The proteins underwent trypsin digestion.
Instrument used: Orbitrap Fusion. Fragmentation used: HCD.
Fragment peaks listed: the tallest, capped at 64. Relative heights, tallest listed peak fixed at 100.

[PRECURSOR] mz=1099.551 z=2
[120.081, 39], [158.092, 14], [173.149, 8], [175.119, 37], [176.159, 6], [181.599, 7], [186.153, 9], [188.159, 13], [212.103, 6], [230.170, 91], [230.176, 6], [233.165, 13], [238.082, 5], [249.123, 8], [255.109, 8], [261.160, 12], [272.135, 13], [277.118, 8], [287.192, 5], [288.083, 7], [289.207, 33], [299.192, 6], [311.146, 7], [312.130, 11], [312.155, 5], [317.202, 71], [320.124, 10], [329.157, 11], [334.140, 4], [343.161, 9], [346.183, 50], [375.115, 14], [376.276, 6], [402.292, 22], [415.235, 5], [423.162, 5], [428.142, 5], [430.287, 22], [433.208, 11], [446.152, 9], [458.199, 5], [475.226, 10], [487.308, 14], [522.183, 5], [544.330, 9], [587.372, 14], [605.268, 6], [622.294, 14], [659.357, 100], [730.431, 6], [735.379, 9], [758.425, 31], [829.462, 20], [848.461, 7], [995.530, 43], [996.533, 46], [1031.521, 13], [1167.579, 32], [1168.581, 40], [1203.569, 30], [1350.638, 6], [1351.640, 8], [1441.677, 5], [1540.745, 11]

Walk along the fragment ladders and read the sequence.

For the precursor at m/z 1099.551 in charge state 2+, the neutral mass is 2197.087 Da.

y series | from C-terminus | start H2O + H+ (19.018):
y1 175.119: +156.101 = R
y3 346.183: +171.064 = a gap, perhaps G + N
y4 475.226: +129.043 = E
y5 622.294: +147.068 = F
y6 735.379: +113.085 = L/I
y7 848.461: +113.082 = L/I
y8 995.530: +147.069 = F
y10 1167.579: +172.049 = a gap, perhaps D + G
From the last y ion to the whole peptide (MH+): 1030.52 = a gap (residues unknown)

b series read N-terminus first; origin at a proton (1.007):
b1 317.202: +316.195 = S with the terminal +229.16
b2 430.287: +113.085 = L/I
b3 487.308: +57.021 = G
b4 544.330: +57.022 = G
b5 659.357: +115.027 = D
b6 758.425: +99.068 = V
b7 829.462: +71.037 = A
b9 1031.521: +202.059 = a gap, perhaps A + M, or D + S
b11 1203.569: +172.048 = a gap, perhaps D + G
b12 1350.638: +147.069 = F

So far the sequence reads [TMT6plex]-SLGGDVA<gap 202.059><gap 172.048>FLLFE<gap 171.064>R, with masses in place of the unread parts. Read L as L or I.

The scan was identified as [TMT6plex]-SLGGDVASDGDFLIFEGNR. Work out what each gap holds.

SD weighs 202.059, for the gap of 202.059.
GD weighs 172.048, for the gap of 172.048.
GN weighs 171.064, for the gap of 171.064.
Whole peptide: calculated 2197.085 Da, measured 2197.087.

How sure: almost certain, 99%
Ion assignments:
mz,ion
175.119,y1
346.183,y3
475.226,y4
622.294,y5
735.379,y6
848.461,y7
995.530,y8
1167.579,y10
317.202,b1
430.287,b2
487.308,b3
544.330,b4
659.357,b5
758.425,b6
829.462,b7
1031.521,b9
1203.569,b11
1350.638,b12
158.092,y1-NH3
272.135,y2-NH3
329.157,y3-NH3
458.199,y4-NH3
605.268,y5-NH3
1351.640,y12-H2O
289.207,a1
402.292,a2
730.431,a6
233.165,int FL-CO
249.123,int FE-CO
261.160,int FL
277.118,int FE
288.083,int DGD
320.124,int GDF
334.140,int FEG
343.161,int LGGD
375.115,int SDGD
433.208,int GDFL
120.081,F immonium
230.170,tag ion
996.533,y8 M+1
1168.581,y10 M+1